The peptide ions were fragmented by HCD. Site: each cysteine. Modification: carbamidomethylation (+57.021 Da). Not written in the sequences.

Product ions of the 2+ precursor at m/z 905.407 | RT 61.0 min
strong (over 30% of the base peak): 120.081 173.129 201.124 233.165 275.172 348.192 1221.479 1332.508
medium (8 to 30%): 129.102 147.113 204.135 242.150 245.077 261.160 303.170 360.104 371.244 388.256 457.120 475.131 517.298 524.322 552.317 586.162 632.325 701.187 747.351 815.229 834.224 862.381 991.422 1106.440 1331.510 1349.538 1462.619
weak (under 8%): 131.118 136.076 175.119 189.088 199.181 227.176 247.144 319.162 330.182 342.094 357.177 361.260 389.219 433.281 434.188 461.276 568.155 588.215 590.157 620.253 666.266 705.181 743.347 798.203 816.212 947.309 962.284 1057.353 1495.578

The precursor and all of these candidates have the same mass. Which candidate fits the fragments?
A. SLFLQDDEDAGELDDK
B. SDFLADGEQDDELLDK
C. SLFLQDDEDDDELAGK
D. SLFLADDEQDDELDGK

The answer is C. Ion types: b and y; matched: 11 for A, 1 for B, 16 for C and 8 for D.

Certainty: confident
Peak identities:
- imm(F), 120.081
- y1-18, 129.102
- y1, 147.113
- a2, 173.129
- b2, 201.124
- y2, 204.135
- LF-28 internal, 233.165
- LQ internal, 242.150
- DE internal, 245.077
- LF internal, 261.160
- y3, 275.172
- b3-18, 330.182
- DDE-18 internal, 342.094
- b3, 348.192
- LQD internal, 357.177
- DDE internal, 360.104
- y4, 388.256
- FLQ internal, 389.219
- a4, 433.281
- b4, 461.276
- DDED internal, 475.131
- y5, 517.298
- y6, 632.325
- y12-18^2, 666.266
- y7, 747.351
- y8, 862.381
- y9, 991.422
- y10, 1106.440
- y11, 1221.479
- y12-17, 1332.508
- y12, 1349.538
- y13, 1462.619